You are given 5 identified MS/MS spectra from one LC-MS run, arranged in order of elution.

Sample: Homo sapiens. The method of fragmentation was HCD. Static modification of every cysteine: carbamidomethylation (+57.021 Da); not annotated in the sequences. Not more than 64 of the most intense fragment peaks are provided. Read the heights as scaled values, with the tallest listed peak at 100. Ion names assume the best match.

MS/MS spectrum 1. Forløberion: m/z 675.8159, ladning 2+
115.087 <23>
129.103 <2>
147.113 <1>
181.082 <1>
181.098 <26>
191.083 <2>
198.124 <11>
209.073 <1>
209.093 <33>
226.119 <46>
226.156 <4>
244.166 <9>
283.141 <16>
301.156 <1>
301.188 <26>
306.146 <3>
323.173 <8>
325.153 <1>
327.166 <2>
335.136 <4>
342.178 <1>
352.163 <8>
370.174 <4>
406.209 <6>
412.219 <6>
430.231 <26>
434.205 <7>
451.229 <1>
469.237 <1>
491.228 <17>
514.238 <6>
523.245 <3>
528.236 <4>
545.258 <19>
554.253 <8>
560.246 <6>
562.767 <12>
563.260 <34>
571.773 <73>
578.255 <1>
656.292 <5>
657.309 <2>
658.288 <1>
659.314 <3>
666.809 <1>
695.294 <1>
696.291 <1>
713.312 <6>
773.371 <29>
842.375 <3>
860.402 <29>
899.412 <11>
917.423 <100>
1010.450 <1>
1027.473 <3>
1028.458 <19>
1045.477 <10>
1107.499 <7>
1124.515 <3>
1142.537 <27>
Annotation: y1 147.11, y2 244.17, y3 301.19, y4 430.23, y5 545.26, y7 773.37, y8 860.40, y9 917.42, y10 1045.48, y10^2 523.25, y11 1142.54, y11^2 571.77, b2 209.09, b3 306.15, b4 434.21, b5 491.23, b6 578.26, y1-18 129.10, y2-18 226.16, y4-18 412.22, y5-17 528.24, y6-18 656.29, y9-18 899.41, y10-18 1027.47, y10-17 1028.46, y10-18^2 514.24, y11-18^2 562.77, y11-17^2 563.26, b2-18 191.08, b6-18 560.25, b7-18 659.31, a2 181.10, a4 406.21, prec-18^2 666.81, internal-PQ-28 198.12, internal-PQ 226.12, internal-PQG 283.14, internal-PPQ 323.17, internal-PQGS 370.17
Hits: {"(pyro)-QPPQGSVEDEGPK": "99%"}
Elemental formula: C57H87N15O23; Calculated monoisotopic mass: 1349.6099 Da; Explained intensity: 89%

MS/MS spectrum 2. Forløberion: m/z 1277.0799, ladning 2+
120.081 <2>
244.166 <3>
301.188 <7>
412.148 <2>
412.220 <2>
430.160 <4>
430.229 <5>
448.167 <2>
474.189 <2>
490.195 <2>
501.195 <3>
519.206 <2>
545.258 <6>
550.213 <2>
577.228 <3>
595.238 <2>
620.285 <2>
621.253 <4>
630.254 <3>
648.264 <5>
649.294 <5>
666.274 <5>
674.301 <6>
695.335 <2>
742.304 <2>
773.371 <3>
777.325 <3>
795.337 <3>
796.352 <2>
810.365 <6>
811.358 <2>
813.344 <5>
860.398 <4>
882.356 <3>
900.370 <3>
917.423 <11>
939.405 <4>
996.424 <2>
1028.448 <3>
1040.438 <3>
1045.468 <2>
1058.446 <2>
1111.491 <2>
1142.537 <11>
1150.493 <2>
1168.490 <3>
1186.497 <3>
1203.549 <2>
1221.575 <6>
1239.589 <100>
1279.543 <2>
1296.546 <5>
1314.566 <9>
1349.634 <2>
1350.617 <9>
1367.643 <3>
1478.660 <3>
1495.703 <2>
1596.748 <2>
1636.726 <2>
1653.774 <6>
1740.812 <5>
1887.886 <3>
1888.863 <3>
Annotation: y2 244.17, y3 301.19, y4 430.23, y5 545.26, y6 674.30, y7 773.37, y8 860.40, y9 917.42, y10 1045.47, y11 1142.54, y12 1239.59, y13 1367.64, y14 1495.70, y15 1596.75, y16 1653.77, y17 1740.81, y18 1887.89, b5 448.17, b6 519.21, b7 666.27, b8 813.34, b9 900.37, b11 1058.45, b12 1186.50, b13 1314.57, b16 1636.73, y4-18 412.22, y10-17 1028.45, y12-18 1221.58, y13-18 1349.63, y13-17 1350.62, y14-17 1478.66, b5-18 430.16, b6-18 501.20, b7-18 648.26, b8-18 795.34, b9-18 882.36, b11-18 1040.44, b12-18 1168.49, b13-18 1296.55, immonium F 120.08
Hits: {"ASSSDAFFSGTQQPPQGSVEDEGPK": "99%"}
Elemental formula: C108H161N29O43; Calculated monoisotopic mass: 2552.1303 Da; Explained intensity: 82%

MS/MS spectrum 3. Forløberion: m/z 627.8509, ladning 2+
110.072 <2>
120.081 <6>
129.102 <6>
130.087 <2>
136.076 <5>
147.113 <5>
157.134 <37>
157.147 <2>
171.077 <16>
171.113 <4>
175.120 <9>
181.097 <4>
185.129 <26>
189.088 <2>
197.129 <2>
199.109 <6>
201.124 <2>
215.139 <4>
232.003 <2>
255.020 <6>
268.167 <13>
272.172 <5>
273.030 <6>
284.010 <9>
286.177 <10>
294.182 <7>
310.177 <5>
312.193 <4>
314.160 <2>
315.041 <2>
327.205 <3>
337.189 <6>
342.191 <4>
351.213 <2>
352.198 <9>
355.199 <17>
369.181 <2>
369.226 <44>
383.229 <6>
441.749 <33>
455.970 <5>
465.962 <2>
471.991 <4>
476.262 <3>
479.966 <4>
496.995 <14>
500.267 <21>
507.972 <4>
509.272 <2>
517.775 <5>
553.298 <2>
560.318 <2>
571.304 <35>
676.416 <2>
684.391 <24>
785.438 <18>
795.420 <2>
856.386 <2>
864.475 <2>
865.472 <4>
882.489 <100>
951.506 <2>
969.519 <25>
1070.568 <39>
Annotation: y1 175.12, y2 272.17, y3 369.23, y4 500.27, y7 785.44, y8 882.49, y8^2 441.75, y9 969.52, y10 1070.57, b2 185.13, b3 286.18, b6 571.30, b7 684.39, y3-18 351.21, y3-17 352.20, y8-18 864.48, y9-18 951.51, y9-18^2 476.26, b3-18 268.17, b4-18 355.20, b6-18 553.30, a2 157.13, internal-TS-18 171.08, internal-PT-28 171.11, internal-PT-18 181.10, internal-TS 189.09, internal-LT-18 197.13, internal-PT 199.11, internal-LT 215.14, internal-PTL-18 294.18, internal-PTL 312.19, internal-PTLA 383.23
Hits: {"ALTSPTLAMPPR": "99%"}
Elemental formula: C55H95N15O16S; Calculated monoisotopic mass: 1253.6802 Da; Explained intensity: 80%

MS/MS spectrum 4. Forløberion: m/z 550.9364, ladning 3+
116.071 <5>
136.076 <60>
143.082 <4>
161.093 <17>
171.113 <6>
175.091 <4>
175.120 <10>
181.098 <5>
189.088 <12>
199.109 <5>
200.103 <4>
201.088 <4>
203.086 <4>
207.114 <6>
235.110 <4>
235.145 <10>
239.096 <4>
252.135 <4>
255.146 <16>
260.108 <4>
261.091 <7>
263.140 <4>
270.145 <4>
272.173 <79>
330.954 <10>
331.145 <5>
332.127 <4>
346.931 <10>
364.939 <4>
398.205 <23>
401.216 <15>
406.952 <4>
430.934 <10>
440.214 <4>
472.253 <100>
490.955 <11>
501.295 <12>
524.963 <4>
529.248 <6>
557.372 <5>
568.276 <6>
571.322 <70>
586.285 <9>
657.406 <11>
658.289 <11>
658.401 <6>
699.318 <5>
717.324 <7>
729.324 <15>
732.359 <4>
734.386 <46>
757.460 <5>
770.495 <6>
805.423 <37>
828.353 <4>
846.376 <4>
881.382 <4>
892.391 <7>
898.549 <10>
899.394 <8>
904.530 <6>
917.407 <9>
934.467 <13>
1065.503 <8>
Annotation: y1 175.12, y2 272.17, y3 401.22, y4 472.25, y5 571.32, y6 734.39, y7 805.42, y8 934.47, y9 1065.50, b2 189.09, b6 586.29, b7 717.32, b8 846.38, b9 917.41, y2-17 255.15, b5-18 440.21, b6-18 568.28, b7-18 699.32, b8-18 828.35, b9-18 899.39, a2 161.09, internal-VA 171.11, internal-PT-18 181.10, internal-PT 199.11, internal-AQ 200.10, internal-EA 201.09, internal-AY-28 207.11, internal-AY 235.11, internal-YV-28 235.15, internal-PTA-18 252.14, internal-QM 260.11, internal-ME 261.09, internal-YV 263.14, internal-PTA 270.15, internal-AQM 331.15, internal-MEA 332.13, internal-PTAQ 398.21, internal-PTAQM 529.25, internal-PTAQME 658.29, immonium Y 136.08
Hits: {"TSPTAQMEAYVAEPR": "99%"}
Elemental formula: C70H111N19O25S; Calculated monoisotopic mass: 1649.7719 Da; Explained intensity: 80%

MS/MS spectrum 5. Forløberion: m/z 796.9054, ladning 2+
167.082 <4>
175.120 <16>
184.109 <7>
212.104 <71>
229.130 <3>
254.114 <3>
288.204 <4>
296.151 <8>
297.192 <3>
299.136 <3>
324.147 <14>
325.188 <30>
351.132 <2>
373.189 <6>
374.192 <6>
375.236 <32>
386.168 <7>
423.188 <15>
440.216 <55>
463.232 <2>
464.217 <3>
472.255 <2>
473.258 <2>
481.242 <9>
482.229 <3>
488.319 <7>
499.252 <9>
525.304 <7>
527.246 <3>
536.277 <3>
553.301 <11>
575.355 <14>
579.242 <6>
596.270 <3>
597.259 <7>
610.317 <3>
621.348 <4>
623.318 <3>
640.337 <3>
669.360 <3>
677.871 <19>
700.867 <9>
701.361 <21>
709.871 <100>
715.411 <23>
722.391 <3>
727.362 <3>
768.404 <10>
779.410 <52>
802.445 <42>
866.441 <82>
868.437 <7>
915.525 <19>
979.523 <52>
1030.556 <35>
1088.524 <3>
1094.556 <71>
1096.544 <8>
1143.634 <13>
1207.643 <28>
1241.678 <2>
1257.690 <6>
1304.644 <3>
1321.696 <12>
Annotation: y1 175.12, y2 288.20, y3 375.24, y4 488.32, y5 575.36, y6 722.39, y7 779.41, y8 866.44, y9 979.52, y10 1094.56, y11 1207.64, y13^2 709.87, b4 386.17, b5 499.25, b7 727.36, y7-64 715.41, y8-64 802.45, y9-64 915.53, y10-64 1030.56, y11-64 1143.63, y12-64 1257.69, y12-17 1304.64, y13-64^2 677.87, y13-18^2 700.87, y13-17^2 701.36, b3-18 254.11, b5-18 481.24, b5-17 482.23, b6-18 596.27, b6-17 597.26, internal-PN-28 184.11, internal-PN 212.10, internal-SPN 299.14, internal-PNL 325.19, internal-PNLD 440.22, internal-PNLDL 553.30
Hits: {"SSPNLDLSGM(ox)SISIR": "99%"}
Elemental formula: C65H113N19O25S; Calculated monoisotopic mass: 1591.7876 Da; Explained intensity: 85%